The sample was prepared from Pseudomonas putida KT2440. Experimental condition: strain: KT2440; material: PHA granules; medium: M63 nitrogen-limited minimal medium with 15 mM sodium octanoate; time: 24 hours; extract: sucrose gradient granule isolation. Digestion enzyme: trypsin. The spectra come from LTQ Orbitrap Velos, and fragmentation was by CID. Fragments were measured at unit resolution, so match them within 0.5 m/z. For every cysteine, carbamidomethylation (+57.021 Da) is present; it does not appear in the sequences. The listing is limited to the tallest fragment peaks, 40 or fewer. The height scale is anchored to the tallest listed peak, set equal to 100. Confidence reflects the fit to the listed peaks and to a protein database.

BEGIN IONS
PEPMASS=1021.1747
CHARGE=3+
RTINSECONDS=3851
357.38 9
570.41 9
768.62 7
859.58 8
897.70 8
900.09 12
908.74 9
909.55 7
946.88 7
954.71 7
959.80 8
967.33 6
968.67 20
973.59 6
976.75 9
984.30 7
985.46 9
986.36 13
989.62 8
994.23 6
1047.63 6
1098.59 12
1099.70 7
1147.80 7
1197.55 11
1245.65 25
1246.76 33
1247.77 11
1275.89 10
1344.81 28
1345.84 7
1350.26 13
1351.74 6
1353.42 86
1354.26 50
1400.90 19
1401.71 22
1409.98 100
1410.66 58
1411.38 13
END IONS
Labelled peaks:
| m/z | ion |
|---|---|
| 357.38 | y3 |
| 570.41 | y6 |
| 768.62 | y8 |
| 859.58 | b16(2+) |
| 897.70 | y9 |
| 908.74 | b17(2+) |
| 973.59 | b18-18(2+) |
| 986.36 | y19(2+) |
| 1098.59 | y11 |
| 1099.70 | y11 iso1 |
| 1147.80 | b21(2+) |
| 1197.55 | b22(2+) |
| 1245.65 | y12 |
| 1246.76 | b23(2+) |
| 1344.81 | y13 |
| 1345.84 | y13 iso1 |
| 1353.42 | b26(2+) |
| 1400.90 | b27-18(2+) |
| 1401.71 | b13-17 |
| 1409.98 | b27(2+) |
Candidate sequences: {"FSEPDVDDKGNITEGLVFSNEVVGGVIPK": 0.90}
Formula: C136H213N33O47 | Theoretical neutral mass: 3060.5292 Da | Cleavages seen: 10 of 28 | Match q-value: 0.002 | From protein: Elongation factor G 1 (fusA, Q88QN8) | Residues: 531-559 | Organism: Pseudomonas putida | Stretches of unproven order: F1-G10, N11-L16, S19-N20, G24-V26, P28-K29